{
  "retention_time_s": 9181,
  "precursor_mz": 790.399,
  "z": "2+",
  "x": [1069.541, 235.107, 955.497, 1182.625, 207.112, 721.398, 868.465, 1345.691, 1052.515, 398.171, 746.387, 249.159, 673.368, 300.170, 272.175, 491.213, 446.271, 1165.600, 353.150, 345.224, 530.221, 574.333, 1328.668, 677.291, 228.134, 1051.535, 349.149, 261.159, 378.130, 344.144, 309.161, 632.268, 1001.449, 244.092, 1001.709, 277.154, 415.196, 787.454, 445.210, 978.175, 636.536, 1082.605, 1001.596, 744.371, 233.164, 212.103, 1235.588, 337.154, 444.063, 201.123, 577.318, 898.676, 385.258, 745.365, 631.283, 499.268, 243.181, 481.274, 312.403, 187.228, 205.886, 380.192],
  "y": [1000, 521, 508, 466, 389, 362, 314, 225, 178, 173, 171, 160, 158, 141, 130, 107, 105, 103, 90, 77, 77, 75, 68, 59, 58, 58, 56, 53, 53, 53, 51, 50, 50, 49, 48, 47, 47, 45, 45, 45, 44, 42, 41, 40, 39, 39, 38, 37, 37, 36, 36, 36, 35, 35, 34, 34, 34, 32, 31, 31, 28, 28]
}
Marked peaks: 345.22 (y3 +GLR) | 446.27 (y4 +T) | 574.33 (y5 +Q) | 721.40 (y6 +F) | 868.47 (y7 +F) | 955.50 (y8 +S) | 1069.54 (y9 +N) | 1182.63 (y10 +L) | 1345.69 (y11 +Y) | 235.11 (b2 +YA) | 398.17 (b3 +Y) | 1051.54 (y9-H2O) | 1052.52 (y9-NH3) | 1165.60 (y10-NH3) | 1328.67 (y11-NH3) | 207.11 (a2) | 228.13 (internal-LN) | 249.16 (internal-YL-CO) | 277.15 (internal-YL) | 349.15 (internal-NSF)
Putative peptide: YAYLNSFFQTGLR
Match confidence: near certain, 99%
Modified residues: none; Molecular formula: C75H106N18O20; Monoisotopic mass: 1578.7831 Da; Matched intensity: 68%; Bond coverage: 9 of 12; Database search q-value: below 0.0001; Protein: Magnesium-transporting ATPase, P-type 1 (mgt, Q8KEQ5); Location: 384-396; Species: Chlorobaculum tepidum; Observed mass: 1578.783 Da; Order not shown by the fragments: Y1-A2, G11-R13

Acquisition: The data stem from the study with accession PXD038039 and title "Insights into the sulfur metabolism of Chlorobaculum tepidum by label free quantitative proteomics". Biological source: Chlorobaculum tepidum TLS. Sample conditions: material: whole cell lysate; time: 40 hours post incubation. Proteolysis: trypsin. Fragmented using HCD.